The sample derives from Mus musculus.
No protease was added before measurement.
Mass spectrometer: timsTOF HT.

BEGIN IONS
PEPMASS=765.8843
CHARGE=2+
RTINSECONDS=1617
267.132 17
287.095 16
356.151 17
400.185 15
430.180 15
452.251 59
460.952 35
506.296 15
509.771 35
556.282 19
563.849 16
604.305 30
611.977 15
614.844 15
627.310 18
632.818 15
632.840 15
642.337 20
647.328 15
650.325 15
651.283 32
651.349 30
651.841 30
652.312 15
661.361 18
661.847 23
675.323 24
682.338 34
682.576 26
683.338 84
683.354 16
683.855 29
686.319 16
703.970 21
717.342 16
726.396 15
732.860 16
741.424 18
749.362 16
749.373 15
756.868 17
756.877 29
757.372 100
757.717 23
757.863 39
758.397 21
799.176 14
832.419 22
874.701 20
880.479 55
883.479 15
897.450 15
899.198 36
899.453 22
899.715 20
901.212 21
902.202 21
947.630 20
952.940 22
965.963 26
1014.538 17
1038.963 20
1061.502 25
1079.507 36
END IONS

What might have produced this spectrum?
  NDGLNHLDSLKGTF 0.99

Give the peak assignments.
267.132: y(2), 287.095: b(3), 400.185: b(4), 452.251: y(4), 604.305: b(11)++, 632.818: b(12)++, 642.337: y(12)-H2O++, 651.283: b(6), 651.349: y(12)++, 683.338: b(13)++, 749.373: y(7)-H2O, 756.877: parent-H2O++, 757.372: parent-NH3++, 880.479: y(8), 1061.502: b(10)-H2O, 1079.507: b(10)

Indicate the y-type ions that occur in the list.
y2, y4, y8 and y12.

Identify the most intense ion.
At m/z 757.372: parent-NH3++, corresponding to the whole peptide after loss of ammonia.

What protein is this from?
Hemoglobin subunit beta-1 (Hbb-b1, P02088), residues 73 to 86; the same sequence is also encoded elsewhere (other genes: 2).

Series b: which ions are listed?
b3, b4, b6, b10, b11, b12 and b13.